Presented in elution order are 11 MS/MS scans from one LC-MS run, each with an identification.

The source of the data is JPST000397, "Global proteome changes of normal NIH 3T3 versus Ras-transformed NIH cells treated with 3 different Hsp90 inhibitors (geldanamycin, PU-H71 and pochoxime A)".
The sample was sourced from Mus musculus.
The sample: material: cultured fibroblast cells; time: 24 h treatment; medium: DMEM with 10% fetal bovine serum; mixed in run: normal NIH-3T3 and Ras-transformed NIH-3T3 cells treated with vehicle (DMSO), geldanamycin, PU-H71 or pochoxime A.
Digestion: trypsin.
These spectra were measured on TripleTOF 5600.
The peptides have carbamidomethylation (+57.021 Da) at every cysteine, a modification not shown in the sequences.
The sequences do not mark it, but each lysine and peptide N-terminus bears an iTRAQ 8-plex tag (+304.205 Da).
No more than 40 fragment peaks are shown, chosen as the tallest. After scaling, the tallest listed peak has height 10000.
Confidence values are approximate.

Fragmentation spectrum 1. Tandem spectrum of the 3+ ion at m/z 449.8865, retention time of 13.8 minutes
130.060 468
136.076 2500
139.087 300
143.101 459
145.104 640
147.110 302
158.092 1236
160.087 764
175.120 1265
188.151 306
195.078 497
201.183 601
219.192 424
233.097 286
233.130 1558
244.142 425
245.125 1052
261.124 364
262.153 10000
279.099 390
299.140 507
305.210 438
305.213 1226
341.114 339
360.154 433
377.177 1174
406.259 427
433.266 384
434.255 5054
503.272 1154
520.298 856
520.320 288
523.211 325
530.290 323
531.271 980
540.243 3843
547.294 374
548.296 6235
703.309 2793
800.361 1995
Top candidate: ENPYYDSR [very strong]
Precursor neutral mass: 1346.638 Da
What each peak is:
  175.120 y1
  262.153 y2
  377.177 y3
  540.243 y4
  703.309 y5
  800.361 y6
  434.255 b1
  548.296 b2
  158.092 y1-17
  244.142 y2-18
  245.125 y2-17
  360.154 y3-17
  523.211 y4-17
  530.290 b2-18
  531.271 b2-17
  406.259 a1
  520.298 a2
  233.130 internal PY-28
  261.124 internal PY
  279.099 internal YD
  136.076 immonium Y
  305.213 intact tag

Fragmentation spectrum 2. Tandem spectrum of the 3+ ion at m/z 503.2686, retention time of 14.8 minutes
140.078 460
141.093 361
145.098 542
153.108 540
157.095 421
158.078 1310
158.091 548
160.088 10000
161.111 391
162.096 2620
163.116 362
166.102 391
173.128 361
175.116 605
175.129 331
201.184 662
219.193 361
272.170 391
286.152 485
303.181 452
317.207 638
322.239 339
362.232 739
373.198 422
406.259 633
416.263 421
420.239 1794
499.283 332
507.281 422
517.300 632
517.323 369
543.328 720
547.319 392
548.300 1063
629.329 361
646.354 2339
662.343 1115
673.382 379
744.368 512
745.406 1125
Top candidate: DQNTVETLQR [very strong]
Precursor neutral mass: 1506.784 Da
What each peak is:
  175.116 y1
  303.181 y2
  416.263 y3
  517.300 y4
  646.354 y5
  745.406 y6
  420.239 b1
  548.300 b2
  662.343 b3
  158.091 y1-17
  286.152 y2-17
  629.329 y5-17

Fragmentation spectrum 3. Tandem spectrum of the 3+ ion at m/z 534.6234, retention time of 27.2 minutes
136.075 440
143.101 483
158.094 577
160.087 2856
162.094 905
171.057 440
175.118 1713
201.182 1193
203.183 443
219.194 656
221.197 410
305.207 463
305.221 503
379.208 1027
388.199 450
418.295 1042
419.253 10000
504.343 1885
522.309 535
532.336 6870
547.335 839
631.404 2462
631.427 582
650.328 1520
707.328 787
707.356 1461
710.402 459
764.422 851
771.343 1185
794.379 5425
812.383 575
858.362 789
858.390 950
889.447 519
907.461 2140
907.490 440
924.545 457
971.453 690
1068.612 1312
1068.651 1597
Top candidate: NIVLSGGSTM[Oxidation]FR [very strong]
Precursor neutral mass: 1600.848 Da
What each peak is:
  175.118 y1
  771.343 y7
  971.453 y9
  419.253 b1
  532.336 b2
  631.404 b3
  158.094 y1-17
  794.379 y8-64
  907.461 y9-64
  504.343 a2

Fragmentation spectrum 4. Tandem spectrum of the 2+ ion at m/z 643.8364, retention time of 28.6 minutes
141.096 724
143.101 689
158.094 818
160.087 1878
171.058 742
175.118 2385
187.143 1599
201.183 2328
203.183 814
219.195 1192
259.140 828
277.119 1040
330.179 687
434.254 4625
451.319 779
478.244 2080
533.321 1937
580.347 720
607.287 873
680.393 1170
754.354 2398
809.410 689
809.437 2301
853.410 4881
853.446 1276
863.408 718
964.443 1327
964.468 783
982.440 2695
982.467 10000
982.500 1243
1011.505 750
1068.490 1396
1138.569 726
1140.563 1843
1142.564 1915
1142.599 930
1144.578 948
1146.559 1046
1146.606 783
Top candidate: EVFEMATR [very strong]
Precursor neutral mass: 1285.658 Da
What each peak is:
  175.118 y1
  478.244 y4
  607.287 y5
  754.354 y6
  853.410 y7
  434.254 b1
  533.321 b2
  680.393 b3
  809.437 b4
  1011.505 b6
  158.094 y1-17
  259.140 y2-17
  330.179 y3-17

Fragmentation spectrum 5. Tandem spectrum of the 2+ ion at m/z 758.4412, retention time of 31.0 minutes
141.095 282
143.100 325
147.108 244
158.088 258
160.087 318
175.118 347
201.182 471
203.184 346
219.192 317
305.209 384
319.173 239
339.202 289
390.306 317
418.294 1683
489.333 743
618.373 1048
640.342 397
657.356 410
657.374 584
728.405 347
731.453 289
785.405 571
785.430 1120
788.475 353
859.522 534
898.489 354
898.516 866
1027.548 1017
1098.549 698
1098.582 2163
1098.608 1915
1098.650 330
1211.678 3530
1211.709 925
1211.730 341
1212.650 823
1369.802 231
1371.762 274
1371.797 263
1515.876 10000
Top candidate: LAEIGAPIQGSR [very strong]
Precursor neutral mass: 1514.868 Da
What each peak is:
  175.118 y1
  319.173 y3
  657.374 y6
  728.405 y7
  785.430 y8
  898.516 y9
  1027.548 y10
  1098.582 y11
  418.294 b1
  489.333 b2
  618.373 b3
  731.453 b4
  788.475 b5
  859.522 b6
  640.342 y6-17
  390.306 a1
  1515.876 precursor
  339.202 internal PIQ
  305.209 intact tag

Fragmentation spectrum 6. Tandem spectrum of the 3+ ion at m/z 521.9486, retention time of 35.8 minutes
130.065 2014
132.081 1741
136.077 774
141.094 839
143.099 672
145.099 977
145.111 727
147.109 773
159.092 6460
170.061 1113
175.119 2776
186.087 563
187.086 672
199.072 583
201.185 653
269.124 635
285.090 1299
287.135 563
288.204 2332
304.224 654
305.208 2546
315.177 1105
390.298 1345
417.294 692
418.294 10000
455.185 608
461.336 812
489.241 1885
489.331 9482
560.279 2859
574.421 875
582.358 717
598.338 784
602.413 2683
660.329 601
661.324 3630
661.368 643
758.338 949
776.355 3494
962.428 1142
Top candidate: LAIWDTAGQER [very strong]
Precursor neutral mass: 1562.824 Da
What each peak is:
  175.119 y1
  489.241 y4
  560.279 y5
  661.324 y6
  776.355 y7
  962.428 y8
  418.294 b1
  489.331 b2
  602.413 b3
  287.135 y2-17
  758.338 y7-18
  390.298 a1
  461.336 a2
  574.421 a3
  186.087 internal GQ
  159.092 immonium W

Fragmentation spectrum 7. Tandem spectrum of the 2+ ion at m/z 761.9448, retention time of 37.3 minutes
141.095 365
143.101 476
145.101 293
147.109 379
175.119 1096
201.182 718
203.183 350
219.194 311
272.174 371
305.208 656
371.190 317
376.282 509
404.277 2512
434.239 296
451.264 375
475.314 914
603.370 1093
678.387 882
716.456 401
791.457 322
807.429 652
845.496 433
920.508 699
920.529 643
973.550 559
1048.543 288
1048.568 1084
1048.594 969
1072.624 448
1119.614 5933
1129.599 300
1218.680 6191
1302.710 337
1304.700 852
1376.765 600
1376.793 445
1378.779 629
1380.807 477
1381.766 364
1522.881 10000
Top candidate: VAQLEQVYIR [very strong]
Precursor neutral mass: 1521.875 Da
What each peak is:
  175.119 y1
  451.264 y3
  678.387 y5
  807.429 y6
  920.508 y7
  1048.568 y8
  1119.614 y9
  404.277 b1
  475.314 b2
  603.370 b3
  716.456 b4
  845.496 b5
  973.550 b6
  1072.624 b7
  434.239 y3-17
  376.282 a1
  1522.881 precursor
  371.190 internal QLE
  305.208 intact tag

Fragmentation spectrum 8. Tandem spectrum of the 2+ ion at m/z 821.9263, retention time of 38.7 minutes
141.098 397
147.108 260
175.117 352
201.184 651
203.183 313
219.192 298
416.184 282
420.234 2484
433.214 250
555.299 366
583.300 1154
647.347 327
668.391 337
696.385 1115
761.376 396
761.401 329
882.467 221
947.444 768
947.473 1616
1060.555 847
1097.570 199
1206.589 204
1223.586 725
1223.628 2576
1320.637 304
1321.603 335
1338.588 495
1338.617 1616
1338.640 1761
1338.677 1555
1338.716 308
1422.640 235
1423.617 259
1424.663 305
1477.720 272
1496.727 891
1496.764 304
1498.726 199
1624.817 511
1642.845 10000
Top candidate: DYIWNTLNSGR [very strong]
Precursor neutral mass: 1641.838 Da
What each peak is:
  175.117 y1
  433.214 y4
  647.347 y6
  761.401 y7
  947.473 y8
  1060.555 y9
  1223.628 y10
  420.234 b1
  583.300 b2
  696.385 b3
  882.467 b4
  1097.570 b6
  416.184 y4-17
  1206.589 y10-17
  555.299 a2
  668.391 a3
  1642.845 precursor

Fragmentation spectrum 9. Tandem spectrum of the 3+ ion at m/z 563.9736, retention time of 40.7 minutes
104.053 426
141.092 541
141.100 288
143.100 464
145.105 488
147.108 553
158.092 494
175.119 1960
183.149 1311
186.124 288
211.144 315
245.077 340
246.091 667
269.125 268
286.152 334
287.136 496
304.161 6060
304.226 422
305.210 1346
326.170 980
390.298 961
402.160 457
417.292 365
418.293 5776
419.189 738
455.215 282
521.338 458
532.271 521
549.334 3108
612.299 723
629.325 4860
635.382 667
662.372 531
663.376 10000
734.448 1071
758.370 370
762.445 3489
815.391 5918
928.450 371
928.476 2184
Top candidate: IMNVIGEPIDER [very strong]
Precursor neutral mass: 1688.899 Da
What each peak is:
  175.119 y1
  304.161 y2
  419.189 y3
  532.271 y4
  629.325 y5
  758.370 y6
  815.391 y7
  928.476 y8
  418.293 b1
  549.334 b2
  663.376 b3
  762.445 b4
  158.092 y1-17
  286.152 y2-18
  287.136 y2-17
  402.160 y3-17
  612.299 y5-17
  390.298 a1
  521.338 a2
  635.382 a3
  734.448 a4
  183.149 internal PI-28
  211.144 internal PI
  245.077 internal DE
  246.091 internal MN
  326.170 internal PID
  455.215 internal EPID
  104.053 immonium M
  305.210 intact tag

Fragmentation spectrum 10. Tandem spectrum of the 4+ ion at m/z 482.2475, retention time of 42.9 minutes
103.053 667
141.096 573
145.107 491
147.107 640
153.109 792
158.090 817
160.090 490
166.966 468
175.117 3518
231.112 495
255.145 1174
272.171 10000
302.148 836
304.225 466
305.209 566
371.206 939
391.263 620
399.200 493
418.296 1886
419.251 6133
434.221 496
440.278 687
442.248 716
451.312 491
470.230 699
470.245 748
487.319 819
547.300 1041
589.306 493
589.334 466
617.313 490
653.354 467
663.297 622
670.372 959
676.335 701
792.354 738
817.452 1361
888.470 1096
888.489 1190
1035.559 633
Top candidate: NPPGFAFVEFEDPR [very strong]
Precursor neutral mass: 1924.961 Da
What each peak is:
  175.117 y1
  272.171 y2
  663.297 y5
  792.354 y6
  419.251 b1
  670.372 b4
  817.452 b5
  888.489 b6
  1035.559 b7
  158.090 y1-17
  255.145 y2-17
  653.354 b4-17
  391.263 a1
  302.148 internal PGF
  399.200 internal PPGF
  305.209 intact tag

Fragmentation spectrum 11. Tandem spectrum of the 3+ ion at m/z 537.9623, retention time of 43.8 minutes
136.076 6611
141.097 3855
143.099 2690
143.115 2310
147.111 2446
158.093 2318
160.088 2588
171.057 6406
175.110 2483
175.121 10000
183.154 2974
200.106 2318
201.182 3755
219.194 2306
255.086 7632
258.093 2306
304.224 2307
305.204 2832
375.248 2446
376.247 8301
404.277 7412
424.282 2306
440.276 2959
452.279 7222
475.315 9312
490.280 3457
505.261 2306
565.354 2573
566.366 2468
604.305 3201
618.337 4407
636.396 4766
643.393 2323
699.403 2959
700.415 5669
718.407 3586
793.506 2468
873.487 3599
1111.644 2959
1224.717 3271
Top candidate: AVENYLIQMAR [very strong]
Precursor neutral mass: 1610.865 Da
What each peak is:
  175.121 y1
  505.261 y4
  618.337 y5
  376.247 b1
  475.315 b2
  718.407 b4
  158.093 y1-17
  136.076 immonium Y